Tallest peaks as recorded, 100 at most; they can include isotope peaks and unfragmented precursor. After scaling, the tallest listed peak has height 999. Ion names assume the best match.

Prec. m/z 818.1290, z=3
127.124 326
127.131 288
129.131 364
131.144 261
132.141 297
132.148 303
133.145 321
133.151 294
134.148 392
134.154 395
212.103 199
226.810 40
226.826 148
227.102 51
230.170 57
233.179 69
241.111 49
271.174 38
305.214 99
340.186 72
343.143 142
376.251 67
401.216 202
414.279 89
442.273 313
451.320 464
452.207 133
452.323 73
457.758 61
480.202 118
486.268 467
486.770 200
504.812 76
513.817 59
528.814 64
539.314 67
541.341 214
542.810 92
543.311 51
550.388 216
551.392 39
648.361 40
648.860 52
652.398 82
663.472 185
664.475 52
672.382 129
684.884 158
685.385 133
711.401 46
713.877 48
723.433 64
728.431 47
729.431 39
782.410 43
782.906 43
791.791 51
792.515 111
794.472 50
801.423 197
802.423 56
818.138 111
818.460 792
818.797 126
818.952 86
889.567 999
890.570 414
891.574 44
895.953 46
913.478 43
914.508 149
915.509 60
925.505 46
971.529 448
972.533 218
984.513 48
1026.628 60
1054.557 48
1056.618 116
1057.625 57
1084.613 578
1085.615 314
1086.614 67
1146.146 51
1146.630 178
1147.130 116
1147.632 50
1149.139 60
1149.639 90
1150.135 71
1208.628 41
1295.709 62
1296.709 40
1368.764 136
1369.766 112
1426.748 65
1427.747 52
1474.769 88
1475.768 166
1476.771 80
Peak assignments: y1 +K(tmtpro) = 451.320, y2 +V = 550.388, y3 +L = 663.472, y4 +E = 792.515, y5 +P = 889.567, y6 +H = 1026.628, y6²⁺ = 513.817, y9 +PNM = 1368.764, y9²⁺ = 684.884, b1 +(tmtpro)-H = 442.273, b2 +V = 541.341, b2²⁺ = 271.174, b3 +M = 672.382, b4 +E = 801.423, b4²⁺ = 401.216, b5 +L = 914.508, b5²⁺ = 457.758, b6 +G = 971.529, b6²⁺ = 486.268, b7 +I = 1084.613, b7²⁺ = 542.810, b9 +PN = 1295.709, b9²⁺ = 648.361, b10 +M = 1426.748, b10²⁺ = 713.877, b11²⁺ +H = 782.410, y6-H2O²⁺ = 504.812, a1 = 414.279, a7 = 1056.618, PN internal = 212.103, PE internal = 227.102, PEL internal = 340.186, PNM internal = 343.143, PNMH internal = 480.202, cleaved tag = 305.214, reporter ion = 127.124, reporter ion = 127.131, reporter ion = 129.131, reporter ion = 131.144, reporter ion = 132.141, reporter ion = 132.148, reporter ion = 133.145, reporter ion = 133.151, reporter ion = 134.148, reporter ion = 134.154, y1 iso1 = 452.323, b6²⁺ iso1 = 486.770, b7²⁺ iso1 = 543.311, y2 iso1 = 551.392, b9²⁺ iso1 = 648.860, y3 iso1 = 664.475, y9²⁺ iso1 = 685.385, b11²⁺ iso1 = 782.906, b4 iso1 = 802.423, y5 iso1 = 890.570, y5 iso2 = 891.574, b5 iso1 = 915.509, b6 iso1 = 972.533, a7 iso1 = 1057.625, b7 iso1 = 1085.615, b7 iso2 = 1086.614, b9 iso1 = 1296.709, y9 iso1 = 1369.766, b10 iso1 = 1427.747
Candidates: {"(tmtpro)-HVMELGIPNMHPELVK(tmtpro)": 0.99}
Modifications: a TMTpro tag on the N-terminus and a TMTpro tag on K16
Calculated mass: 2451.3627 Da
Error: +1.0 ppm
Matched intensity: 78%
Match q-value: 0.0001
Protein: Ribonuclease Y 1 (rny1, Q6MNQ3)
Residues: 307-322
Organism: Bdellovibrio bacteriovorus

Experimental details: Sample source (organism): Bdellovibrio bacteriovorus HD100. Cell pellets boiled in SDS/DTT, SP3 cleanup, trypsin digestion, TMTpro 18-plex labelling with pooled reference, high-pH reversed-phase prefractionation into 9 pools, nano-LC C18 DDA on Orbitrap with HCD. The sample: strain: HD100 and K-12 MG1655; material: cell pellet; genotype: wild type; medium: Ca/HEPES buffer. Protein digestion was performed with trypsin. The mass spectrometer was Orbitrap Fusion Lumos.